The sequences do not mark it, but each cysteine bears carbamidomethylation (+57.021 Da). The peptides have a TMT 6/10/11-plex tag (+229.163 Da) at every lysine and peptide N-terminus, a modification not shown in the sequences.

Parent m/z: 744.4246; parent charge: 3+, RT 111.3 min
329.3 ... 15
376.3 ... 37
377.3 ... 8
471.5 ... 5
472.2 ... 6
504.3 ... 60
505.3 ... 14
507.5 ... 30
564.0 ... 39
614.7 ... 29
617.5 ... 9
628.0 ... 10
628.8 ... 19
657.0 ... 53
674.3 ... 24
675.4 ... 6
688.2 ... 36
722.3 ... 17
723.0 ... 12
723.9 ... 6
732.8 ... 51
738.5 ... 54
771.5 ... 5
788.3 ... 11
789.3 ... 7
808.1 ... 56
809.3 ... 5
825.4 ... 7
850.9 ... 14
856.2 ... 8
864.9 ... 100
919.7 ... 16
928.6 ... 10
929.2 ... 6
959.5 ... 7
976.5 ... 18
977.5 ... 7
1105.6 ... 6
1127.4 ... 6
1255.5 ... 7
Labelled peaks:
m/z 376.3: y1 +K
m/z 504.3: y2 +Q
m/z 617.5: y3 +I
m/z 674.3: y4 +G
m/z 788.3: y5 +N
m/z 976.5: y7 +GM
m/z 1105.6: y8 +E
m/z 329.3: b1 +V
m/z 507.5: b8(2+)
m/z 564.0: b9(2+) +L
m/z 1255.5: b10 +E
m/z 628.8: b10(2+)
m/z 657.0: b11(2+) +G
m/z 722.3: b12(2+) +M
m/z 808.1: b14(2+) +NG
m/z 864.9: b15(2+) +I
m/z 928.6: b16(2+) +Q
m/z 771.5: y5-17
m/z 959.5: y7-17
m/z 919.7: y6 or b16-18(2+)
m/z 738.5: parent-18(3+)
m/z 377.3: y1 isotope
m/z 505.3: y2 isotope
m/z 675.4: y4 isotope
m/z 789.3: y5 isotope
m/z 977.5: y7 isotope
Assignment: VPLQGFAALEGMNGIQK - secure
PTMs: only the fixed ones
Molecular formula: C95[13C]8H169N23[15N]2O27S
Monoisotopic mass: 2230.2550 Da
Matched intensity: 76%
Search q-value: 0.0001
Source protein: E3 ubiquitin-protein ligase HUWE1 (Huwe1, Q7TMY8)
Species: Mus musculus

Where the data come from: The sample is from Mus musculus. For digestion, trypsin was used. Fragmentation = CID. MS2 resolution: low (0.5 m/z tolerance).